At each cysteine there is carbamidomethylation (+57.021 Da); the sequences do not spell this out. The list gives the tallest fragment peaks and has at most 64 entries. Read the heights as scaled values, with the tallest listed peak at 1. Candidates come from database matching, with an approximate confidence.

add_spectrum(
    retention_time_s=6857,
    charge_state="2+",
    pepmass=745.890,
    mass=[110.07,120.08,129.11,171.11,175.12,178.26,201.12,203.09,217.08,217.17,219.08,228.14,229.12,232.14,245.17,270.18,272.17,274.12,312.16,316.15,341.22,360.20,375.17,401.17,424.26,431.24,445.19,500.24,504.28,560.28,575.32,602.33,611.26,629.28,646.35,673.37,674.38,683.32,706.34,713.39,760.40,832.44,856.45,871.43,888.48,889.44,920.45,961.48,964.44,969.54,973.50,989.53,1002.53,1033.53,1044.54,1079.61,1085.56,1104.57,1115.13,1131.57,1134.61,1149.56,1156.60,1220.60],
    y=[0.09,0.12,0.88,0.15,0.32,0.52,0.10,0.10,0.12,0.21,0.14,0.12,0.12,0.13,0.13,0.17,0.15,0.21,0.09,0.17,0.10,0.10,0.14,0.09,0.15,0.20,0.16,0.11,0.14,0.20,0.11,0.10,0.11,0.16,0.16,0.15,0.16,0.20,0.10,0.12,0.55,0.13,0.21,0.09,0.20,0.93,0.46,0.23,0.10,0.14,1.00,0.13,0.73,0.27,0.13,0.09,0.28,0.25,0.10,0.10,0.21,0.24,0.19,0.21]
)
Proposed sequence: IGVAM(+15.99)IESLEAQGR with an M+1 precursor
ID confidence: 90%
Explained intensity: 38%; Precursor neutral mass: 1489.765 Da (M+1 peak)
Peak identities:
- 171.11: b2
- 175.12: y1
- 228.14: int(GVA)
- 232.14: y2
- 270.18: b3
- 341.22: b4
- 360.20: y3
- 375.17: int(GVAM(+15.99))
- 424.26: b5-64
- 431.24: y4
- 560.28: y5
- 673.37: y6
- 713.39: precursor-64^2
- 760.40: y7
- 871.43: y8-18
- 889.44: y8
- 1002.53: y9
- 1085.56: y10-64
- 1149.56: y10
- 1156.60: y11-64
- 1220.60: y11

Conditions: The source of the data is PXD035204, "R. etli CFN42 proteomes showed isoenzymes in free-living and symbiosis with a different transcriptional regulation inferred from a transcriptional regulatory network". Sample origin: Rhizobium etli CFN 42. Proteins were subjected to digestion with trypsin. The fragmentation method was HCD, and the measurements were made on LTQ.